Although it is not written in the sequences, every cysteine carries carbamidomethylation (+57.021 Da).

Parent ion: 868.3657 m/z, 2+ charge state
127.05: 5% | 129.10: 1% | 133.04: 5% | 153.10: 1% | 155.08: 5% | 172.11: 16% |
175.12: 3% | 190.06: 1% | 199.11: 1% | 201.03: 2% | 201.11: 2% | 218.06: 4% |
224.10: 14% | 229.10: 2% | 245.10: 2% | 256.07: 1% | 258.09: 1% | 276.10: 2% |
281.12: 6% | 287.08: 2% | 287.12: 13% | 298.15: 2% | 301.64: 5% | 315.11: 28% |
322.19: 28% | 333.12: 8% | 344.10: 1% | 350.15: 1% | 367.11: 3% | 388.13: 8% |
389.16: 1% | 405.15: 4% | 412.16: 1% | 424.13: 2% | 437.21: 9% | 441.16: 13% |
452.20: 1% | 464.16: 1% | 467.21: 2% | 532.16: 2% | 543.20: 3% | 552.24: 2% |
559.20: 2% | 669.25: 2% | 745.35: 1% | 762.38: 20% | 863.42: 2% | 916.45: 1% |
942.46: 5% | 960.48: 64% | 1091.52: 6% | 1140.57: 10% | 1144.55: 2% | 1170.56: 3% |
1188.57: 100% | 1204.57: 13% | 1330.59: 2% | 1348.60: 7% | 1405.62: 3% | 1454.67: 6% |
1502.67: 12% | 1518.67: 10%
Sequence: GCP(+15.99)GCPMPTPLDDFR
P(correct): 99%
Modifications: oxidation on P3
Theoretical neutral mass: 1734.7164 Da
Share of listed intensity explained: 66%
Backbone bonds with an ion: 12 of 14
Source protein: Fetuin-B (fetub.L, A0A1L8GA27)
Protein positions: 147-161
Neutral mass: 1734.717 Da
Residues whose order the peaks leave open: G1-C2, P10-L11
Assigned peaks: y1 175.12, y2 322.19, y3 437.21, y4 552.24, y6 762.38, y7 863.42, y8 960.48, y9 1091.52, y10 1188.57, y11 1348.60, y12 1405.62, y13 1518.67, b2 218.06, b4 388.13, y6-NH3 745.35, y8-H2O 942.46, y10-H2O 1170.56, y11-H2O 1330.59, a2 190.06, internal PT 199.11, internal PM-CO 201.11, internal PM 229.10, internal CP 258.09, internal GCP 315.11, internal P(+15.99)GCPM 559.20, imm. C(cam) 133.04

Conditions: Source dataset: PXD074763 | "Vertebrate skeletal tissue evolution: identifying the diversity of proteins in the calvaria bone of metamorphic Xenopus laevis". Sample origin: Xenopus laevis. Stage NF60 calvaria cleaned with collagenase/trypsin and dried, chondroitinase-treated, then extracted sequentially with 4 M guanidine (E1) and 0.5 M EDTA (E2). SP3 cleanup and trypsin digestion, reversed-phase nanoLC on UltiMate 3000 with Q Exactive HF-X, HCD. The digesting enzyme was trypsin. Acquired on Q Exactive HF-X. The peak lists were processed by MaxQuant, which moves fragments of known charge to their 1+ m/z.